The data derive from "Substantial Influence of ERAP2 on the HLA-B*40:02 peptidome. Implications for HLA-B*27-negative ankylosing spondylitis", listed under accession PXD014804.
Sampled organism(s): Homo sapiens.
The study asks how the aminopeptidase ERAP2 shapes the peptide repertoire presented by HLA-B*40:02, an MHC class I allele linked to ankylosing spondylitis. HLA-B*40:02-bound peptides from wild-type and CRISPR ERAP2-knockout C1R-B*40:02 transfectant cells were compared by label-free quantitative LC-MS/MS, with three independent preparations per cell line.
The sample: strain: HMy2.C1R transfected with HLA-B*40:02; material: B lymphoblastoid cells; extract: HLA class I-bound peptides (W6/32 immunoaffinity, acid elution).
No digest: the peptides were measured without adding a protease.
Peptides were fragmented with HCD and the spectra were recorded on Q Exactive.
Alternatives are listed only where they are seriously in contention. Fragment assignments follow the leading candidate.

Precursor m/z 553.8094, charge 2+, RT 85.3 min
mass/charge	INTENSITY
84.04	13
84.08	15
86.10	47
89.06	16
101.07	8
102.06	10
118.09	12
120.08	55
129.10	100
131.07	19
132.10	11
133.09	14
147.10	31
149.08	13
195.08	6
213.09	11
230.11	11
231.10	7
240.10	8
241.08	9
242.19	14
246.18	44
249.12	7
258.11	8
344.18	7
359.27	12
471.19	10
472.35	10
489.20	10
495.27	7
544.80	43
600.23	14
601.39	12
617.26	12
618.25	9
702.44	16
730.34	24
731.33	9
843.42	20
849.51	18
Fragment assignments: 84.04 (immonium E-H2O), 84.08 (immonium K-NH3), 86.10 (immonium L/I), 101.07 (a1), 102.06 (immonium E), 118.09 (y1), 120.08 (immonium F), 213.09 (internal TE-H2O), 230.11 (a2), 231.10 (internal TE), 240.10 (b2-H2O), 241.08 (b2-NH3), 242.19 (internal LK), 246.18 (y2), 249.12 (internal FT), 258.11 (b2), 344.18 (internal TEL), 359.27 (y3), 472.35 (y4), 489.20 (b4-NH3), 495.27 (b8^2+), 544.80 (p-H2O^2+), 601.39 (y5), 617.26 (b5-H2O), 618.25 (b5-NH3), 702.44 (y6), 730.34 (b6-H2O), 843.42 (b7-H2O), 849.51 (y7)
First choice: QEFTELLKV (prob. 0.99)
Calculated mass: 1105.6019 Da
Share of listed intensity explained: 66%
Cleavages seen: 7 of 8
Observed mass: 1105.604 Da